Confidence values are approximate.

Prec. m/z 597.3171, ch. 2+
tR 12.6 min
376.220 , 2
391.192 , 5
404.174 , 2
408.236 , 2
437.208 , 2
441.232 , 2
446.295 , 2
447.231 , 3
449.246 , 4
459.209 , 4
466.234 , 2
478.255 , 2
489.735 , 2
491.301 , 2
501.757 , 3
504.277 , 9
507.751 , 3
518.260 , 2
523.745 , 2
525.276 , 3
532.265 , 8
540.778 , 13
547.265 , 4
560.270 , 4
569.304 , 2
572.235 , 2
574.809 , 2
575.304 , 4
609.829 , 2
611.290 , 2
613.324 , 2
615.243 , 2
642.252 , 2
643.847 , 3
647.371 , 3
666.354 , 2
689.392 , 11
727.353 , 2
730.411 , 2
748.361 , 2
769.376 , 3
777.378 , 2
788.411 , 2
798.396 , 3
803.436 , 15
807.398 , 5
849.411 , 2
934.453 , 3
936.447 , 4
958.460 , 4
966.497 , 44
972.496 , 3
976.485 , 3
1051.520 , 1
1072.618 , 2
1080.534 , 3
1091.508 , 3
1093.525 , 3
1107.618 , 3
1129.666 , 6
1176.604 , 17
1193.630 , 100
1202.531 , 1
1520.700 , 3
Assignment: LNYNK[+57.0215]LTDR [fairly confident, 90%]
Mass error: -0.3 ppm | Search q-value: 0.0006 | Organism: Homo sapiens | Observed mass: 1192.620 Da
Peak assignments: b3+ 391.19 | y4+ 504.28 | y8-NH3++ 532.27 | y8++ 540.78 | y5+ 689.39 | b6+ 803.44 | y7+ 966.50 | y8+ 1080.53 | precursor+ 1193.63

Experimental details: Biological source: Homo sapiens. Digestion protease: trypsin. What were the spectra measured on? maXis.